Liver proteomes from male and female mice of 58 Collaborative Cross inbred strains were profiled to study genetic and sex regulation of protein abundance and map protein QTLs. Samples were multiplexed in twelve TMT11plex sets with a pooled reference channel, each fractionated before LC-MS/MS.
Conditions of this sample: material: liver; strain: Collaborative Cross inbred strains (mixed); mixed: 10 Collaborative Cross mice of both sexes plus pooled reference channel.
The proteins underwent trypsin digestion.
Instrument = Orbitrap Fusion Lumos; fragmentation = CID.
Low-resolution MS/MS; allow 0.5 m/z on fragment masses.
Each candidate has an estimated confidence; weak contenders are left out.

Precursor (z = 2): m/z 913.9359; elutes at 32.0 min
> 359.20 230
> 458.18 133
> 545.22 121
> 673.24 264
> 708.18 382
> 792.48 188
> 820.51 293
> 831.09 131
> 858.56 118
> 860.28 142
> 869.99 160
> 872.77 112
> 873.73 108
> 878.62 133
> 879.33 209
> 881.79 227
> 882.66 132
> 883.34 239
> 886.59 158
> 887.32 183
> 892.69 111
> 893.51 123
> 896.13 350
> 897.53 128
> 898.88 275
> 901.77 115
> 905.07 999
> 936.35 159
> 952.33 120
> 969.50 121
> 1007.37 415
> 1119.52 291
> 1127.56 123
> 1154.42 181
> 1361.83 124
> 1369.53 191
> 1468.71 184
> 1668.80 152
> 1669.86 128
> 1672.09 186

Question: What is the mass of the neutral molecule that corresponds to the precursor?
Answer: M = (m/z − 1.00728) × 2 = 1825.857 Da.

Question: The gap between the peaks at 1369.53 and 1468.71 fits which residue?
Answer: The gap equals 99.18 and corresponds to valine (V), which has a residue mass of 99.07.

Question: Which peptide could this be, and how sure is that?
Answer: [TMT6plex]-EVSQFPSDIEC[Carbamidomethyl]MR
P(correct): 99%

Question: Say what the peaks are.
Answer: 359.20 = b1, 458.18 = b2, 545.22 = b3, 673.24 = b4, 708.18 = y5, 792.48 = a5, 820.51 = b5, 905.07 = precursor-H2O++, 1007.37 = y8, 1119.52 = b8, 1154.42 = y9, 1369.53 = y11, 1468.71 = y12

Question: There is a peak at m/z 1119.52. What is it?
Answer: m/z 1119.52 represents b8, namely the first 8 residues (EVSQFPSD), charge 1+.

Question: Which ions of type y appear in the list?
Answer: y5, y8, y9, y11 and y12.

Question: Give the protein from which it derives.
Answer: Ankyrin repeat and KH domain containing 1 (Ankhd1, E9PUR0), residues 1383 to 1395 (not unique: other genes encoding it, 1).